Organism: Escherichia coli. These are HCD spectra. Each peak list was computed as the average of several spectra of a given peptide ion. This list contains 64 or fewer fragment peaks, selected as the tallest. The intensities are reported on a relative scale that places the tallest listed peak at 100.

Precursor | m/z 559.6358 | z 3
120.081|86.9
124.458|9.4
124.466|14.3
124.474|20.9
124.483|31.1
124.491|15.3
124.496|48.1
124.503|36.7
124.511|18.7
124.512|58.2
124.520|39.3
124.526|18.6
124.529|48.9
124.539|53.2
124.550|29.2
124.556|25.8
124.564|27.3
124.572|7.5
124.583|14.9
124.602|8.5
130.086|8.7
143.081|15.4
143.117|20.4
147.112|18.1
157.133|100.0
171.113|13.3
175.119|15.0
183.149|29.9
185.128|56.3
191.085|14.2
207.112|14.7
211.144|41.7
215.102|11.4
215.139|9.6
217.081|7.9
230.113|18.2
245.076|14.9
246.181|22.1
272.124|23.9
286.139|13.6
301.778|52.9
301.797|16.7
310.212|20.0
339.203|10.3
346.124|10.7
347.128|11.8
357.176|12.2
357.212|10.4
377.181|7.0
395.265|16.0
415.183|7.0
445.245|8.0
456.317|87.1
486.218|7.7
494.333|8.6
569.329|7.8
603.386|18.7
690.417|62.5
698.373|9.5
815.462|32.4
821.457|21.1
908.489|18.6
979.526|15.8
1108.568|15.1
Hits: {"ALVDGIEASMSFPLVK": 0.99}
Modifications: none; Formula: C76H125N17O23S; Calculated monoisotopic mass: 1675.8855 Da; Share of listed intensity explained: 40%
Assigned peaks:
a2+ 157.133
y4+ 456.317
immonium F 120.081
y6+ 690.417
b2+ 185.128
internal-VDG 272.124
y2+ 246.181
y7+ 821.457
internal-PLV 310.212
y5+ 603.386
y8+ 908.489
y1+ 147.112
y9+ 979.526
y10+ 1108.568
internal-DGI 286.139
b7+ 698.373
y1-NH3+ 130.086
internal-SFPL 445.245
b6+ 569.329
internal-DGIE 415.183